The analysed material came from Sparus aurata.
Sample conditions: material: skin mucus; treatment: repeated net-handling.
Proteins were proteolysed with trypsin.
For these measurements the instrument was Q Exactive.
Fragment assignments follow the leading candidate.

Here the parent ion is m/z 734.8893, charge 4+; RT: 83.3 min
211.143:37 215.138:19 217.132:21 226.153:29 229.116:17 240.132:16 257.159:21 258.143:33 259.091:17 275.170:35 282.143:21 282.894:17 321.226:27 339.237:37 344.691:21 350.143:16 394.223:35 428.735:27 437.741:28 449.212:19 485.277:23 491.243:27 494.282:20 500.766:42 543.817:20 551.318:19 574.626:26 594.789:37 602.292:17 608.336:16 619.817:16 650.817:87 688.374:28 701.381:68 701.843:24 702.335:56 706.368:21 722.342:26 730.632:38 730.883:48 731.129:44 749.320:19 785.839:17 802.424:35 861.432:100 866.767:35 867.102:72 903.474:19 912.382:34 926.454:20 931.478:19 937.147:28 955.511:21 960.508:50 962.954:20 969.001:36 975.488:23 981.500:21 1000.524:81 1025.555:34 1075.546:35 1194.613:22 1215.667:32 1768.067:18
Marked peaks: 275.170 y2 +QK | 491.243 y4 +SE | 701.381 y6 +PI | 802.424 y7 +T | 903.474 y8 +T | 1000.524 y9 +P | 500.766 y9^2 | 619.817 y11^2 +TH | 861.432 y15^2 | 574.626 y15^3 | 975.488 y17^2 +VE | 1075.546 y19^2 +SI | 866.767 y23^3 | 226.153 b2 +KP | 339.237 b3 +L | 551.318 b5 +PD | 688.374 b6 +H | 344.691 b6^2 | 394.223 b7^2 +V | 437.741 b8^2 +S | 494.282 b9^2 +I | 543.817 b10^2 +V | 1215.667 b11 +E | 608.336 b11^2 | 969.001 b17^2 | 257.159 y2-H2O | 258.143 y2-NH3 | 321.226 b3-H2O | 428.735 b8-H2O^2 | 485.277 b9-H2O^2 | 730.632 prec-NH3^4 | 211.143 internal-PL | 229.116 internal-VE | 259.091 internal-EE | 350.143 internal-PDH | 449.212 internal-PDHV | 722.342 internal-PKEETH | 730.883 prec-NH3^4 M+1 | 731.129 prec-NH3^4 M+2 | 867.102 y23^3 M+1
Peptide: KPLPDHVSIVEPKEETHPTTPISEQK, confident
Precursor error: -0.3 ppm
Intensity explained: 67%
Backbone bonds with an ion: 16 of 25
Source protein: DNA-(apurinic or apyrimidinic site) lyase (rps3, A0A671UC86)
Residues: 202-227
Organism: Sparus aurata
Measured neutral mass: 2935.528 Da